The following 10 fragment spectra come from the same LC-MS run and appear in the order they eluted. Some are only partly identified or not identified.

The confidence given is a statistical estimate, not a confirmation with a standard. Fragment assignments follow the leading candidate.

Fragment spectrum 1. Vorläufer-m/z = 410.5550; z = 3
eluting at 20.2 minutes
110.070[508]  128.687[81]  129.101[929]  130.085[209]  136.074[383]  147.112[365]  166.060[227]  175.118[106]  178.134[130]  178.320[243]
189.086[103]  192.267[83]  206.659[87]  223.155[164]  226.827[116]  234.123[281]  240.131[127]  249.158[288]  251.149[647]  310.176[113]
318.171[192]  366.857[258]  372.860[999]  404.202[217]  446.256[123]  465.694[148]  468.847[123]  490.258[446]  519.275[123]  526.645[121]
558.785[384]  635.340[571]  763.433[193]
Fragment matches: y1 (147.112) | y2 (310.176) | y5 (635.340) | y5 2+ (318.171) | y6 (763.433) | y8 2+ (490.258) | y9 2+ (558.785) | y9 3+ (372.860) | b2 (251.149) | b7 2+ (404.202) | y1-H2O (129.101) | y1-NH3 (130.085) | a2 (223.155) | Imm-H (110.070) | Imm-Y (136.074)
Shortlist: {"LHSEKPDIYK": "high, 99%"}
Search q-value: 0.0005
Neutral mass: 1228.643 Da

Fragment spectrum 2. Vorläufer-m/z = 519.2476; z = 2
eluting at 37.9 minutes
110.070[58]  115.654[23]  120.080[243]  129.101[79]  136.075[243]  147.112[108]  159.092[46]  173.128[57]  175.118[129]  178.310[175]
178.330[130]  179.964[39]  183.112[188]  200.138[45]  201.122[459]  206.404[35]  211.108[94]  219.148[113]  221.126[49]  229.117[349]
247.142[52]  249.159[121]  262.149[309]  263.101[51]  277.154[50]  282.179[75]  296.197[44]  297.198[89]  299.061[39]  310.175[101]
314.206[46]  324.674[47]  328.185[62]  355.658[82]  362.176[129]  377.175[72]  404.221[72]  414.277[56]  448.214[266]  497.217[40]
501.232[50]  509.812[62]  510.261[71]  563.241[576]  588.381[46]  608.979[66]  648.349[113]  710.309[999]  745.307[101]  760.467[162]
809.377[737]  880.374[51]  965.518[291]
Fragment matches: y1 (175.118) | y2 (262.149) | y3 (377.175) | y4 (448.214) | y5 (563.241) | y6 (710.309) | y6 2+ (355.658) | y7 (809.377) | b2 (229.117) | b3 (328.185) | b2-H2O (211.108) | b3-H2O (310.175) | a2 (201.122) | VF-CO internal (219.148) | VF internal (247.142) | FD internal (263.101) | Imm-F (120.080)
Shortlist: {"EVVFDADSR": "high, 99%"}
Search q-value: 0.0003
Neutral mass: 1036.481 Da

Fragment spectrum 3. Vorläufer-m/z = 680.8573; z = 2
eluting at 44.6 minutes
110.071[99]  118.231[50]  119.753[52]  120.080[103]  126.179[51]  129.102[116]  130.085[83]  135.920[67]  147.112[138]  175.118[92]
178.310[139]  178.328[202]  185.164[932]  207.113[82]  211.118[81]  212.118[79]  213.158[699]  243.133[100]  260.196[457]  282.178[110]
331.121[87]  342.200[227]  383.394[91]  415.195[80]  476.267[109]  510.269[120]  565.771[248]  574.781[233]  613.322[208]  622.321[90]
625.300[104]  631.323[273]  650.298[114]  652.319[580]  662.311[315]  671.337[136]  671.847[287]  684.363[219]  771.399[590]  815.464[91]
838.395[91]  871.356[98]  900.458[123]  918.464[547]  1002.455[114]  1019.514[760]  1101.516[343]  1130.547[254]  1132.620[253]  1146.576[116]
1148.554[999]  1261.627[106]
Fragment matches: y1 (147.112) | y2 (260.196) | y4 (476.267) | y5 (613.322) | y6 (684.363) | y7 (771.399) | y8 (918.464) | y9 (1019.514) | y10 (1148.554) | y10 2+ (574.781) | y11 (1261.627) | y11 2+ (631.323) | b2 (213.158) | b3 (342.200) | b10 (1101.516) | y1-H2O (129.102) | y1-NH3 (130.085) | y8-H2O (900.458) | y10-H2O (1130.547) | y10-H2O 2+ (565.771) | y11-H2O 2+ (622.321) | a2 (185.164) | parent-H2O 2+ (671.847) | LE internal (243.133) | Imm-H (110.071) | Imm-F (120.080)
Shortlist: {"VLETFSAHTDLK": "high, 99%"}
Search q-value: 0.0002
Neutral mass: 1359.700 Da

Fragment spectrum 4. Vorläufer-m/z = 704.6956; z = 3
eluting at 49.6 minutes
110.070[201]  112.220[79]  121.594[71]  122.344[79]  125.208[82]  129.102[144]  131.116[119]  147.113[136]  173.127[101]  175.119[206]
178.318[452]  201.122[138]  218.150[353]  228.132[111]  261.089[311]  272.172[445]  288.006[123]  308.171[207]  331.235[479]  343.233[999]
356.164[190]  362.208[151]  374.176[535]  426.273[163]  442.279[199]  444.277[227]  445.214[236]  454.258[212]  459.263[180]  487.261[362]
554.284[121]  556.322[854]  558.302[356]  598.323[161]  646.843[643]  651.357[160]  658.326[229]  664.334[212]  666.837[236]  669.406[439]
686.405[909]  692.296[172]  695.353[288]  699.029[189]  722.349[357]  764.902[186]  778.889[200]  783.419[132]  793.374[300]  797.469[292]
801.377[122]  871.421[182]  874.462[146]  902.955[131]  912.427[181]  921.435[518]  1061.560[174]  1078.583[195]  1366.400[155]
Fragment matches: y1 (175.119) | y2 (272.172) | y4 (442.279) | y5 (556.322) | y6 (669.406) | y7 (797.469) | y9 (1078.583) | y15 2+ (874.462) | y16 2+ (902.955) | b3 (308.171) | b7 (664.334) | b8 (793.374) | b9 (921.435) | b12 2+ (658.326) | b13 2+ (722.349) | b14 2+ (778.889) | y9-NH3 (1061.560) | parent-NH3 3+ (699.029) | Imm-H (110.070)
Shortlist: {"VAHGPAMEQIH[Oxidation]QQINVAPR": "medium, 75%", "VAHGPAM[Oxidation]EQIHQQINVAPR": "very low, 25%"}
These differ only in where the modification sits.
Neutral mass: 2111.065 Da

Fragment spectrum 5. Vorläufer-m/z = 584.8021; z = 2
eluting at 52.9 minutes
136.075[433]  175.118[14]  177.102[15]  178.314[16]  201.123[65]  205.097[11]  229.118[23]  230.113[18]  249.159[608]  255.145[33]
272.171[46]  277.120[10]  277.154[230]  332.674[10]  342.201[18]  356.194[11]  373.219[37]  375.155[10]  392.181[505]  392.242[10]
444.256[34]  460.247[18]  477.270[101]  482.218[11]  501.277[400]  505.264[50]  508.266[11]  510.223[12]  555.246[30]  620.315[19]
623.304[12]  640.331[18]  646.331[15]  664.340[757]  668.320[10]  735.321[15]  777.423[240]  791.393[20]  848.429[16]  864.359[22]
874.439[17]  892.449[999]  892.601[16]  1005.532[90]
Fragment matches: y1 (175.118) | y2 (272.171) | y3 (373.219) | y4 (444.256) | y5 (501.277) | y6 (664.340) | y6 2+ (332.674) | y7 (777.423) | y8 (892.449) | y9 (1005.532) | b2 (277.154) | b3 (392.181) | b4 (505.264) | y2-NH3 (255.145) | y3-NH3 (356.194) | y6-H2O (646.331) | y8-H2O (874.439) | a2 (249.159) | a4 (477.270) | LD-CO internal (201.123) | LD internal (229.118) | GAT internal (230.113) | LDI internal (342.201) | Imm-Y (136.075)
Shortlist: {"YLDIYGATPR": "high, 99%"}
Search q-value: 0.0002
Neutral mass: 1167.590 Da

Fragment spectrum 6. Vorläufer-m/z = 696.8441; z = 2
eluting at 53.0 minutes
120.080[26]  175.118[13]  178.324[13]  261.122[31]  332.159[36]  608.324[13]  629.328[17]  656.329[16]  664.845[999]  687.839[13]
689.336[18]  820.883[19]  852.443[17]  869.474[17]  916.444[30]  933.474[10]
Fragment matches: y1 (175.118) | y7 (933.474) | b2 (261.122) | b3 (332.159) | y7-CH4SO (869.474) | y7-NH3 (916.444) | parent-CH4SO 2+ (664.845) | parent-H2O 2+ (687.839) | Imm-F (120.080)
Shortlist: {"[Acetyl]-AFAQPFPM[Oxidation]NRR": "fairly high, 90%"}
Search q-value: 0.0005
Neutral mass: 1391.674 Da

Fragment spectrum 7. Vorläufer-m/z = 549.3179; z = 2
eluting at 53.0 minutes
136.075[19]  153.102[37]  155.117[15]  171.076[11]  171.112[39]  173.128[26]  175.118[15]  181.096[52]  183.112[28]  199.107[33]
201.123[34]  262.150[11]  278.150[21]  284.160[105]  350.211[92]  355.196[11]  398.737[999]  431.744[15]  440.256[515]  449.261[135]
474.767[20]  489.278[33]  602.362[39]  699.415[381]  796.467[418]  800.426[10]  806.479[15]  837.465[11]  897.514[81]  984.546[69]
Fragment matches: y1 (175.118) | y2 (262.150) | y4 (489.278) | y5 (602.362) | y6 (699.415) | y6 2+ (350.211) | y7 (796.467) | y7 2+ (398.737) | y8 (897.514) | y8 2+ (449.261) | y9 (984.546) | b2 (201.123) | y8-H2O 2+ (440.256) | b2-H2O (183.112) | b3-H2O (284.160) | a2 (173.128) | TP-CO internal (171.112) | TP-H2O internal (181.096) | TP internal (199.107)
Shortlist: {"LSTPPINLSR": "high, 99%"}
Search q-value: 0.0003
Neutral mass: 1096.621 Da

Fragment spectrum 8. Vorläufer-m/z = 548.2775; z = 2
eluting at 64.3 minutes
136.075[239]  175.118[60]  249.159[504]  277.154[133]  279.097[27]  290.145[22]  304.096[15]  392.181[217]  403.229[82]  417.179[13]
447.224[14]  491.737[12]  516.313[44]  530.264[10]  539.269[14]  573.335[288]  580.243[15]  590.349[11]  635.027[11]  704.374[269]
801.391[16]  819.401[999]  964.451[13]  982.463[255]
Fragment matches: y1 (175.118) | y2 (290.145) | y3 (403.229) | y4 (516.313) | y5 (573.335) | y6 (704.374) | y7 (819.401) | y8 (982.463) | y8 2+ (491.737) | b2 (277.154) | b3 (392.181) | b5 (580.243) | y7-H2O (801.391) | y8-H2O (964.451) | a2 (249.159) | parent-H2O 2+ (539.269) | YD internal (279.097) | DMG internal (304.096) | DMGI internal (417.179) | Imm-Y (136.075)
Shortlist: {"LYDMGILDR": "high, 99%"}
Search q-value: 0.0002
Neutral mass: 1094.540 Da

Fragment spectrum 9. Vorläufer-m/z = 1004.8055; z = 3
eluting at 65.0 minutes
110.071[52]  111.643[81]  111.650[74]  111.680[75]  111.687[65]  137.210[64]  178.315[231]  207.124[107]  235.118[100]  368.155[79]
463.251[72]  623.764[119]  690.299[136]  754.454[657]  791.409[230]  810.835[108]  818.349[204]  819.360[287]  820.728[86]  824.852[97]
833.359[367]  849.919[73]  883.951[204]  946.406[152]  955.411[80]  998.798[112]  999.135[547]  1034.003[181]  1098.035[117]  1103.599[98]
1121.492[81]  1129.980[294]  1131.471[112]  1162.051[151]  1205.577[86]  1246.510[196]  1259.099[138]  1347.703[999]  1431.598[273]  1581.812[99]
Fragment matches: y7 (754.454) | y12 (1347.703) | y14 (1581.812) | y14 2+ (791.409) | y16 2+ (883.951) | y19 2+ (1034.003) | y20 2+ (1098.035) | y21 2+ (1162.051) | y23 2+ (1259.099) | b3 (368.155) | b6 (690.299) | b7 (818.349) | b8 (946.406) | b11 (1246.510) | b11 2+ (623.764) | b13 (1431.598) | b15 2+ (833.359) | b17 2+ (955.411) | b20 2+ (1129.980) | b15-NH3 2+ (824.852) | parent-H2O 3+ (998.798) | parent-NH3 3+ (999.135) | PH-CO internal (207.124) | PH internal (235.118) | Imm-H (110.071)
Shortlist: {"[Gln->pyro-Glu]-QQQQGHQQGQDANPHPFFSDPAILNAR": "fairly high, 90%"}
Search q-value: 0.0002
Neutral mass: 3011.395 Da

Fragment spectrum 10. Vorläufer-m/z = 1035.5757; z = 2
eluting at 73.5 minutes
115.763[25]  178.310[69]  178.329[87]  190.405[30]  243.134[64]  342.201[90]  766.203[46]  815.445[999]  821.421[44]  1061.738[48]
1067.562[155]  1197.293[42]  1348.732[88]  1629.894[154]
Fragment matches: y11 (1067.562) | y14 (1348.732) | y17 (1629.894) | y17 2+ (815.445) | b2 (243.134) | b3 (342.201)
Shortlist: {"IEVVPPSPLAPPPGSVVATDK": "fairly high, 90%"}
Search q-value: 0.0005
Neutral mass: 2069.137 Da

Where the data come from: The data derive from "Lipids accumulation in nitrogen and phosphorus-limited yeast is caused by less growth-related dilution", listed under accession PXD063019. Organisms in this study: Yarrowia lipolytica and Rhodotorula toruloides. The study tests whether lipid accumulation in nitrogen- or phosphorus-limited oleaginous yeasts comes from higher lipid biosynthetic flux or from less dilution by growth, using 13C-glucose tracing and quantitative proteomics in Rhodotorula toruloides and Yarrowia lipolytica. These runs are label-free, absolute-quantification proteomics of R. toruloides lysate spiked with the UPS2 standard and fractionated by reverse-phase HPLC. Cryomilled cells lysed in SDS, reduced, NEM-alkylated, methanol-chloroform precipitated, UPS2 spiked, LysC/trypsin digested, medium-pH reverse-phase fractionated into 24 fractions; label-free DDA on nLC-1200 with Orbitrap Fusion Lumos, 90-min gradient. Sample details: strain: IFO0880; material: cells; method: label-free data-dependent acquisition, Orbitrap Fusion Lumos. Enzymatic digestion was performed using trypsin. The experiment used HCD for fragmentation.